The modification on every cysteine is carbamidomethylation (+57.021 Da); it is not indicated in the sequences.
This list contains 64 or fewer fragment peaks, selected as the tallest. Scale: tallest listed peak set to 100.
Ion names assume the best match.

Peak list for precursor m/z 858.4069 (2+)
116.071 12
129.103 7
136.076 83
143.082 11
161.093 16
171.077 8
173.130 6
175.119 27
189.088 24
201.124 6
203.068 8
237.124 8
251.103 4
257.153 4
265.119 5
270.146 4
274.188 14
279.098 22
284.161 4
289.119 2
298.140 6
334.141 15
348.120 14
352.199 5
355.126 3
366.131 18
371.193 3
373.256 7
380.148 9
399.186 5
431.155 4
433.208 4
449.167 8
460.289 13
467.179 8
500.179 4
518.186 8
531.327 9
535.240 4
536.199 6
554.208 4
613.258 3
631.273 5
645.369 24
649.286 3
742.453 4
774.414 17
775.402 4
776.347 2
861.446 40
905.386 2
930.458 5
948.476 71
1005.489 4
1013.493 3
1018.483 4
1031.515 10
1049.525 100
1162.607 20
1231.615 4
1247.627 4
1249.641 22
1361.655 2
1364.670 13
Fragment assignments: 175.12 (y1) | 274.19 (y2) | 373.26 (y3) | 460.29 (y4) | 531.33 (y5) | 645.37 (y6) | 774.41 (y7) | 861.45 (y8) | 948.48 (y9) | 1049.53 (y10) | 1162.61 (y11) | 1249.64 (y12) | 1364.67 (y13) | 189.09 (b2) | 467.18 (b4) | 554.21 (b5) | 930.46 (y9-H2O) | 1031.52 (y10-H2O) | 171.08 (b2-H2O) | 334.14 (b3-H2O) | 449.17 (b4-H2O) | 536.20 (b5-H2O) | 649.29 (b6-H2O) | 161.09 (a2) | 173.13 (internal SL-CO) | 201.12 (internal SL) | 203.07 (internal DS) | 237.12 (internal TY-CO) | 251.10 (internal YD-CO) | 265.12 (internal TY) | 279.10 (internal YD) | 348.12 (internal YDS-H2O) | 366.13 (internal YDS) | 380.15 (internal TYD) | 136.08 (immonium Y)
Suggested sequence: STYDSLTSSENASVVR
How sure: 0.99
Other possibilities: nothing close
Modifications: none | Calculated monoisotopic mass: 1714.8010 Da | Precursor mass error: -1.0 ppm | Explained intensity: 83% | Precursor neutral mass: 1714.799 Da | Residues the ladder does not order: S1-T2

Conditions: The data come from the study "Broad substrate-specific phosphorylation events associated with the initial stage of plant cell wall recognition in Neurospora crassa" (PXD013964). The sample was sourced from Neurospora crassa. Recorded for this sample: strain: FGSC 2489; genotype: wild type; medium: Vogel's salts, pre-grown on 2% sucrose; treatment: cellobiose; dose: 0.5%; time: 2 minute. The peptides come from proteins digested with trypsin. Acquisition instrument: Q Exactive.